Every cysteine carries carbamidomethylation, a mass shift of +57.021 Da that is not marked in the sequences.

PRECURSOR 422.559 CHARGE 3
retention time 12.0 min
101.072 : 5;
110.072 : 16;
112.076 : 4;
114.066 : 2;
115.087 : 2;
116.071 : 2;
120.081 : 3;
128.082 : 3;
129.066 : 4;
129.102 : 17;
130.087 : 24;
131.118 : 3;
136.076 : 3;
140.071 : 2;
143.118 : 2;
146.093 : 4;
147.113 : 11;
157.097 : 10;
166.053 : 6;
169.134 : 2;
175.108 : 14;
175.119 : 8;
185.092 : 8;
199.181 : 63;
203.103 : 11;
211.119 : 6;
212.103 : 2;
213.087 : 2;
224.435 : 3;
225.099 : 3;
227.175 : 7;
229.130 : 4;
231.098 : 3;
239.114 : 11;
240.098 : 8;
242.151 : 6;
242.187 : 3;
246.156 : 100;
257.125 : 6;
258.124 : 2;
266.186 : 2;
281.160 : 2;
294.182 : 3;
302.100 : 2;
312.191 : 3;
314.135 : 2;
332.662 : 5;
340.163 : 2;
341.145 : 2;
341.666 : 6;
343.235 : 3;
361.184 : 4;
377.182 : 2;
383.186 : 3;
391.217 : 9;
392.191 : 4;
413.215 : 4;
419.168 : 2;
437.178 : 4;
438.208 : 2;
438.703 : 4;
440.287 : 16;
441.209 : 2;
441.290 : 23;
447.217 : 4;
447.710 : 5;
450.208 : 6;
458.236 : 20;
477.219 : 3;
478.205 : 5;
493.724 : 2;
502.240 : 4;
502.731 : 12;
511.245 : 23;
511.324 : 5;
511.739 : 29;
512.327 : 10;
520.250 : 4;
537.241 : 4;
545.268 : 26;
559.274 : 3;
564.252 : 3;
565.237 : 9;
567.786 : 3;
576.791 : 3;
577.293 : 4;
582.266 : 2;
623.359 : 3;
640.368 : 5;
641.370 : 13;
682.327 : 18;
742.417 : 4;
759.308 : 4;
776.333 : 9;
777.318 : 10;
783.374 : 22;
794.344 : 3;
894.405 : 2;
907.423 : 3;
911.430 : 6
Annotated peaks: [(175.119, "y1"), (246.156, "y2"), (361.184, "y3"), (458.236, "y4"), (545.268, "y5"), (682.327, "y6"), (341.666, "y6++"), (783.374, "y7"), (392.191, "y7++"), (911.430, "y8"), (520.250, "y9++"), (576.791, "y10++"), (227.175, "b2"), (229.130, "y2-NH3"), (441.209, "y4-NH3"), (332.662, "y6-H2O++"), (383.186, "y7-H2O++"), (894.405, "y8-NH3"), (447.217, "y8-H2O++"), (447.710, "y8-NH3++"), (511.245, "y9-H2O++"), (511.739, "y9-NH3++"), (567.786, "y10-H2O++"), (199.181, "a2"), (157.097, "int. SP-CO"), (185.092, "int. SP"), (211.119, "int. TH-CO"), (213.087, "int. PD"), (225.099, "int. HS"), (239.114, "int. TH"), (242.151, "int. IQ"), (257.125, "int. QQ"), (437.178, "int. HSPD"), (101.072, "imm Q"), (110.072, "imm H"), (577.293, "y10++ 13C")]
First choice: LIQQTHSPDAR, 0.99
Modifications: none | Theoretical neutral mass: 1264.6524 Da | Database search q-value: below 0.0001 | Measured neutral mass: 1264.655 Da | Stretches of unproven order: none

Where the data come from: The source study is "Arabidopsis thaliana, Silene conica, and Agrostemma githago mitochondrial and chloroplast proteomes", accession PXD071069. The proteins had been digested by trypsin. Instrument: Q Exactive HF (fragmentation by HCD).